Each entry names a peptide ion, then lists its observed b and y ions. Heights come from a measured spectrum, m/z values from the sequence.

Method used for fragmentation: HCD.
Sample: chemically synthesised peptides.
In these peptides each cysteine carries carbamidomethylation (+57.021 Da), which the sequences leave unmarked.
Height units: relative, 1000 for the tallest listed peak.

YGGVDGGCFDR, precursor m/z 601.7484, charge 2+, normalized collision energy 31
175.119  406 y1, 221.092  387 b2,
278.114  664 b3, 290.146  56 y2,
377.182  95 b4, 413.661  4 y7^2,
437.214  80 y3, 492.209  16 b5,
597.245  84 y4, 606.252  2 b7,
654.266  149 y5, 711.288  825 y6,
766.282  4 b8, 826.315  1000 y7,
913.351  8 b9, 925.383  73 y8,
982.405  227 y9, 1039.426  500 y10

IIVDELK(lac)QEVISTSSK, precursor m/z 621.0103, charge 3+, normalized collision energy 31
147.113  434 y1, 227.175  313 b2,
234.145  26 y2, 311.674  20 y6^2,
321.177  150 y3, 326.244  17 b3,
422.225  190 y4, 442.260  153 b7^2,
509.257  218 y5, 570.313  168 b5,
589.817  36 y10^2, 622.341  1000 y6,
683.397  125 b6, 710.880  17 y12^2,
721.409  233 y7, 768.394  44 y13^2,
814.443  66 b14^2, 850.452  362 y8,
978.510  49 y9, 1011.572  15 b8,
1140.615  43 b9, 1178.626  161 y10,
1291.710  14 y11

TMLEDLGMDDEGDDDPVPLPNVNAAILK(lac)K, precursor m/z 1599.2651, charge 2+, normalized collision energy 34
233.095  202 b2, 346.180  70 b3,
347.229  468 y2, 460.313  373 y3,
475.222  82 b4, 573.397  229 y4,
590.249  77 b5, 644.434  260 y5,
715.471  99 y6, 829.514  239 y7,
928.583  97 y8, 1139.678  1000 y10,
1349.815  925 y12, 1545.936  224 y14

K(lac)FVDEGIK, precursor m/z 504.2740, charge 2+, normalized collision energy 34
147.113  382 y1, 260.197  67 y2,
317.218  281 y3, 348.192  247 b2,
446.261  363 y4, 447.260  142 b3,
561.288  320 y5, 562.287  104 b4,
660.356  1000 y6, 807.425  777 y7

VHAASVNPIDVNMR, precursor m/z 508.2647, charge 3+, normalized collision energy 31
175.119  142 y1, 237.135  203 b2,
283.158  45 b6^2, 306.159  30 y2,
308.172  100 b3, 340.180  71 b7^2,
374.195  3 y6^2, 379.209  91 b4,
388.706  36 b8^2, 420.202  122 y3,
422.721  223 y7^2, 466.241  149 b5,
479.742  7 y8^2, 519.271  201 y4,
552.296  20 b11^2, 565.309  140 b6,
608.311  2 y11^2, 609.317  5 b12^2,
634.298  1000 y5, 679.352  602 b7,
747.382  158 y6, 844.435  193 y7,
958.477  6 y8, 1004.516  4 b10

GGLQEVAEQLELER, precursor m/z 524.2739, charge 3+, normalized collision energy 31
115.050  56 b2, 175.119  728 y1,
228.134  184 b3, 304.162  355 y2,
330.190  123 y5^2, 356.193  125 b4,
417.246  665 y3, 485.235  347 b5,
494.259  39 y8^2, 546.288  1000 y4,
584.304  251 b6, 608.314  135 y10^2,
655.341  143 b7, 659.372  808 y5,
672.344  10 y11^2, 757.396  7 y13^2,
784.384  141 b8, 787.431  411 y6,
912.442  84 b9, 916.473  138 y7,
987.511  100 y8, 1086.579  25 y9,
1215.622  15 y10

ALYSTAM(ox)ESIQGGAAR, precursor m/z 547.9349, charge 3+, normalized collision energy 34
175.119  1000 y1, 185.128  50 b2,
246.156  76 y2, 317.193  187 y3,
374.215  143 y4, 518.248  147 y10^2,
785.880  344 y15^2, 1083.503  33 b10

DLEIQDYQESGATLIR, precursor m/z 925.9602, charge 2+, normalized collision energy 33
175.119  356 y1, 229.118  938 b2,
288.203  111 y2, 358.161  1000 b3,
401.287  114 y3, 471.245  126 b4,
502.335  135 y4, 573.372  48 y5,
599.304  19 b5, 630.393  221 y6,
690.841  13 y12^2, 714.330  28 b6,
717.425  448 y7, 846.468  492 y8,
877.394  15 b7, 974.527  554 y9,
1137.590  657 y10, 1252.617  867 y11,
1380.675  728 y12, 1493.759  181 y13,
1622.802  31 y14

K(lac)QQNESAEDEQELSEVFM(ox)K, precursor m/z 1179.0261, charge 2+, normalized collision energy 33
147.113  158 y1, 294.148  564 y2,
329.182  1000 b2, 441.217  618 y3,
457.241  321 b3, 540.285  378 y4,
669.328  139 y5, 700.326  339 b5,
756.360  550 y6, 858.395  114 b7,
869.444  292 y7, 998.486  201 y8,
1255.588  147 y10, 1370.614  138 y11,
1657.726  142 y14

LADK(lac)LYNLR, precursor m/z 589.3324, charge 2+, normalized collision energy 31
175.119  309 y1, 185.128  569 b2,
288.203  104 y2, 300.155  166 b3,
402.246  273 y3, 439.758  56 y6^2,
497.272  73 y7^2, 500.271  183 b4,
532.790  16 y8^2, 565.309  1000 y4,
613.356  47 b5, 678.393  971 y5,
776.419  10 b6, 878.509  344 y6,
890.462  2 b7, 993.536  825 y7,
1064.573  375 y8

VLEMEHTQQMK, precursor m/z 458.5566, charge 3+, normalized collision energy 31
147.113  729 y1, 213.160  473 b2,
267.639  8 y4^2, 278.153  336 y2,
342.202  70 b3, 386.692  409 y6^2,
406.212  196 y3, 451.213  203 y7^2,
516.734  668 y8^2, 534.270  194 y4,
581.255  1000 y9^2, 614.278  5 b10^2,
635.318  441 y5, 637.797  648 y10^2,
772.377  344 y6, 901.420  271 y7,
1032.460  221 y8, 1096.509  17 b9,
1161.503  2 y9

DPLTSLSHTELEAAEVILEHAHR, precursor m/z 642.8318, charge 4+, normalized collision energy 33
175.119  384 y1, 213.087  645 b2,
260.641  198 y4^2, 312.178  166 y2,
325.162  66 y5^2, 326.171  292 b3,
381.704  235 y6^2, 383.215  268 y3,
427.219  124 b4, 438.246  189 y7^2,
487.780  174 y8^2, 520.274  640 y4,
541.262  51 b10^2, 552.301  46 y9^2,
587.820  66 y10^2, 618.987  106 y16^3,
623.339  151 y11^2, 647.997  112 y17^3,
649.316  717 y5, 662.325  122 b12^2,
687.860  148 y12^2, 697.844  53 b13^2,
714.703  128 y19^3, 744.402  160 y13^2,
748.385  301 y20^3, 762.401  1000 y6,
786.080  137 y21^3, 808.923  45 y14^2,
851.426  59 b8, 859.447  235 y15^2,
875.485  692 y7, 927.977  73 y16^2,
971.492  159 y17^2, 974.553  196 y8,
1071.551  60 y19^2, 1081.516  59 b10,
1103.596  207 y9, 1174.633  99 y10,
1245.670  67 y11, 1594.760  42 b15

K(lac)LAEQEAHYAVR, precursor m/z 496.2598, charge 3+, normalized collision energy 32
175.119  681 y1, 274.187  96 y2,
314.207  112 b2, 323.177  60 y5^2,
345.224  230 y3, 358.696  93 y6^2,
385.245  138 b3, 423.217  66 y7^2,
487.246  404 y8^2, 490.246  55 b8^2,
508.288  383 y4, 551.767  154 y9^2,
571.777  3 b9^2, 587.286  1000 y10^2,
607.296  23 b10^2, 643.828  302 y11^2,
645.347  255 y5, 656.830  6 b11^2,
716.384  452 y6, 771.388  34 b6,
842.425  3 b7, 845.426  245 y7,
973.485  161 y8, 1102.528  3 y9,
1173.565  12 y10